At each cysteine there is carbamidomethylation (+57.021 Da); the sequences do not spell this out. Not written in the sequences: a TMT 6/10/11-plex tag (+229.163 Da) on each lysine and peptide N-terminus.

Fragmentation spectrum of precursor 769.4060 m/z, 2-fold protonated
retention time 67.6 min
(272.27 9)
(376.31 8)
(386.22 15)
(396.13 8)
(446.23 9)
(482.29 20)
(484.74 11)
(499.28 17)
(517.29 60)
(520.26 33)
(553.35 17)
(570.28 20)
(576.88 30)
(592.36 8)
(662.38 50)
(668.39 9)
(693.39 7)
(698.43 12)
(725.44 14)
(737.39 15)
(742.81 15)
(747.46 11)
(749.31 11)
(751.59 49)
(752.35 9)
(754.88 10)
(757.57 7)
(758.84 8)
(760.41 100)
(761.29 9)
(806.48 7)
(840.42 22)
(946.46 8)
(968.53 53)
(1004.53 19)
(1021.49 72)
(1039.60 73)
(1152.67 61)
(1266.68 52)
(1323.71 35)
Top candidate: TDAPPEGAALNGPV [99%]
PTMs: only the fixed ones | Molecular formula: C64[13C]4H109N16[15N]O23 | Monoisotopic mass: 1536.7987 Da | Matched intensity: 67% | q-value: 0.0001 | Protein: Serine/threonine-protein phosphatase 6 regulatory subunit 2 (PPP6R2, O75170) | Observed mass: 1536.797 Da | Residues the ladder does not order: T1-D2, P4-E6, G7-A8, P13-V14
Peak assignments:
(272.27 9) = y3
(376.31 8) = ?
(386.22 15) = y4
(396.13 8) = ?
(446.23 9) = b2
(482.29 20) = y5-NH3
(484.74 11) = ?
(499.28 17) = y5 or b3-H2O
(517.29 60) = b3
(520.26 33) = ?
(553.35 17) = y6-NH3
(570.28 20) = y6
(576.88 30) = ?
(592.36 8) = ?
(662.38 50) = ?
(668.39 9) = ?
(693.39 7) = b5-H2O
(698.43 12) = y8
(725.44 14) = ?
(737.39 15) = ?
(742.81 15) = ?
(747.46 11) = ?
(749.31 11) = ?
(751.59 49) = ?
(752.35 9) = ?
(754.88 10) = ?
(757.57 7) = ?
(758.84 8) = ?
(760.41 100) = parent-H2O 2+
(761.29 9) = ?
(806.48 7) = ?
(840.42 22) = b6
(946.46 8) = ?
(968.53 53) = b8
(1004.53 19) = y11-NH3
(1021.49 72) = y11
(1039.60 73) = b9
(1152.67 61) = b10
(1266.68 52) = b11
(1323.71 35) = b12

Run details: The sample is from Homo sapiens. The sample: fraction: 5. Protease used: trypsin. Precursors were fragmented using CID; instrument: Orbitrap Fusion Lumos. Expect fragment mass errors of up to 0.5 m/z.